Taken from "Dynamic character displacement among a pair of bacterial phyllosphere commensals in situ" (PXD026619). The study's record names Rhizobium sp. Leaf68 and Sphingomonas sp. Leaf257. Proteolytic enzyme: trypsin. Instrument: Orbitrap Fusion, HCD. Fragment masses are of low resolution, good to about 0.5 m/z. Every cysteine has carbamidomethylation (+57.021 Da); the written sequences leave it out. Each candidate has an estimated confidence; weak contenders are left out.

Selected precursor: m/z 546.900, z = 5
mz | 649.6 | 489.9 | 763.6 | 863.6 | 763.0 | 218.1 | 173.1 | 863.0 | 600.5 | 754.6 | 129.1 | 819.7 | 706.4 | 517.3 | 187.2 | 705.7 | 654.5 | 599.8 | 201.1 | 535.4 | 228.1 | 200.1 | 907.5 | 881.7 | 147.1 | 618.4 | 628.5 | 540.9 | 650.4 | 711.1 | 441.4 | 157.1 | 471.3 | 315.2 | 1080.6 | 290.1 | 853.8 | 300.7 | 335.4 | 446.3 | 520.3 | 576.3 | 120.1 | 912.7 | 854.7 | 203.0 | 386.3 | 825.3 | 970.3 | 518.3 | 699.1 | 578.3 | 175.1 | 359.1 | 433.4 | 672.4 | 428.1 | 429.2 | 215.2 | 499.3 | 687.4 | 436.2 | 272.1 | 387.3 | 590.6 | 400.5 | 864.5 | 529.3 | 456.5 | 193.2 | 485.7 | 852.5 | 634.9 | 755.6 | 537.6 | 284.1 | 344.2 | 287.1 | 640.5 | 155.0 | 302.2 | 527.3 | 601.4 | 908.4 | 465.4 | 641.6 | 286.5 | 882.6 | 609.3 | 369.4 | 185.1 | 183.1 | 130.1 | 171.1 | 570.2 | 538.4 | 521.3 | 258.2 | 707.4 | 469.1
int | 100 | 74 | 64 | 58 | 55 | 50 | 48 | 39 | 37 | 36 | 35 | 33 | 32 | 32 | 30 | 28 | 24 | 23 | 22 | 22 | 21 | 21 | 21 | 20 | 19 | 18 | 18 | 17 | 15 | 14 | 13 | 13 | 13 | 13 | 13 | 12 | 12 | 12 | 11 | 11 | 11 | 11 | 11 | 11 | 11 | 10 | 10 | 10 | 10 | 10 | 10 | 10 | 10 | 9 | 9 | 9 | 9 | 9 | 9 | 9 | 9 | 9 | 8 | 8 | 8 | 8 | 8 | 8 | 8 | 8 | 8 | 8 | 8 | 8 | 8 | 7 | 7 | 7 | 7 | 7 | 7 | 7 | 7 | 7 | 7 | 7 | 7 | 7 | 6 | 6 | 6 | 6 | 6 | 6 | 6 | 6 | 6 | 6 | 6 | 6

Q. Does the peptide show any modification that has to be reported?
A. No, none to report.

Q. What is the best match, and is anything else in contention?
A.
  KLGSMTSSDVSLNIVEIRKPEIDAK, probability 0.99

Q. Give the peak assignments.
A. 147.1 y1; 218.1 y2; 446.3 y4; 672.4 y6; 535.4 y9 2+; 599.8 y10 2+; 649.6 y11 2+; 763.0 y13 2+; 819.7 y14 2+; 863.0 y15 2+; 912.7 y16 2+; 970.3 y17 2+; 386.3 b4; 517.3 b5; 618.4 b6; 907.5 b9; 129.1 y1-H2O; 201.1 y2-NH3; 315.2 y3-H2O; 499.3 b5-H2O; 687.4 b7-H2O or b19 3+; 518.3 b5 iso1; 908.4 b9 iso1

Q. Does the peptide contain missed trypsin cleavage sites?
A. Cleavage was missed after K1 and R18, for a total of 2.

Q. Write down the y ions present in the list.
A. y1, y2, y4, y6, y9, y10, y11, y13, y14, y15, y16 and y17.